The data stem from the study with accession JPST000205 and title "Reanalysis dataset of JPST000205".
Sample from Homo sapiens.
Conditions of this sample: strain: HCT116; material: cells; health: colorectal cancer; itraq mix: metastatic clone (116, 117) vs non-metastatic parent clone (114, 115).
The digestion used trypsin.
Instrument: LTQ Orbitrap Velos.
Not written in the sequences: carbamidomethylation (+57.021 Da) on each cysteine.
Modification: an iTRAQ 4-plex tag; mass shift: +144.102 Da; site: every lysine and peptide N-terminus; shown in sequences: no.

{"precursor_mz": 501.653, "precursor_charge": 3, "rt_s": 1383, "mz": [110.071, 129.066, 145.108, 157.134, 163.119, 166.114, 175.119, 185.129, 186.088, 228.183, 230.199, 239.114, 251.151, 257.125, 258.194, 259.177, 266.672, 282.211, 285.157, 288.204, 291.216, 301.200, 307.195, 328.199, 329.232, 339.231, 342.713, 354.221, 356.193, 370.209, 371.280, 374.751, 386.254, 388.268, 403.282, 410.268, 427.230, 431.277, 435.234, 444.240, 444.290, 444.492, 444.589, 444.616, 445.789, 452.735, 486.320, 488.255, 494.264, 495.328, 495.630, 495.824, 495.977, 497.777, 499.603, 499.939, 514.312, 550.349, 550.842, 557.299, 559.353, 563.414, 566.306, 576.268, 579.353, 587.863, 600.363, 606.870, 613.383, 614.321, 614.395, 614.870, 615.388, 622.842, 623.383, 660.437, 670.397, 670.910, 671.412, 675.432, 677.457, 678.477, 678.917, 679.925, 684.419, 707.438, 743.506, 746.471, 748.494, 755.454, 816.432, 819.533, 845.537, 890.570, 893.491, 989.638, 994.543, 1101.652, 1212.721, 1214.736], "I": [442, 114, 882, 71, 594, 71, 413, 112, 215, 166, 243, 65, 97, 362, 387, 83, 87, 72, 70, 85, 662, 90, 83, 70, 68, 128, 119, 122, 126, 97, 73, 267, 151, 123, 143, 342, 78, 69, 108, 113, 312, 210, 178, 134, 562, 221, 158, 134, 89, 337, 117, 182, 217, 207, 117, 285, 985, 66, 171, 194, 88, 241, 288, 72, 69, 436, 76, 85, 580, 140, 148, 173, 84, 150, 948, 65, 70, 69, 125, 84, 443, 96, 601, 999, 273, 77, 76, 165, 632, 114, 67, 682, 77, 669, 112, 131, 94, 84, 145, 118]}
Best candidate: IAGQVAAANKK (almost certain)
Modified residues: only the fixed ones
Matched intensity: 54%
Bond coverage: 10 of 10
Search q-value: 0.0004
Taxon: Homo sapiens
Neutral mass: 1501.937 Da
Order not shown by the fragments: none
Assignments: [(129.066, "internal AG"), (145.108, "tag ion"), (186.088, "internal GQ"), (230.199, "a1"), (257.125, "internal AGQ"), (258.194, "b1"), (282.211, "y2²⁺"), (285.157, "internal GQV"), (291.216, "y1"), (329.232, "b2"), (339.231, "y3²⁺"), (356.193, "internal AGQV"), (370.209, "internal QVAA"), (374.751, "y4²⁺"), (386.254, "b3"), (410.268, "y5²⁺"), (445.789, "y6²⁺"), (486.320, "a4"), (495.977, "prec-NH3³⁺"), (514.312, "b4"), (550.842, "y8-NH3²⁺"), (559.353, "y8²⁺"), (563.414, "y2"), (579.353, "y9-NH3²⁺"), (587.863, "y9²⁺"), (606.870, "b10²⁺"), (613.383, "b5"), (614.395, "b5 isotope"), (614.870, "y10-NH3²⁺"), (623.383, "y10²⁺"), (660.437, "y3-NH3"), (677.457, "y3"), (684.419, "b6"), (748.494, "y4"), (755.454, "b7"), (819.533, "y5"), (890.570, "y6"), (989.638, "y7")]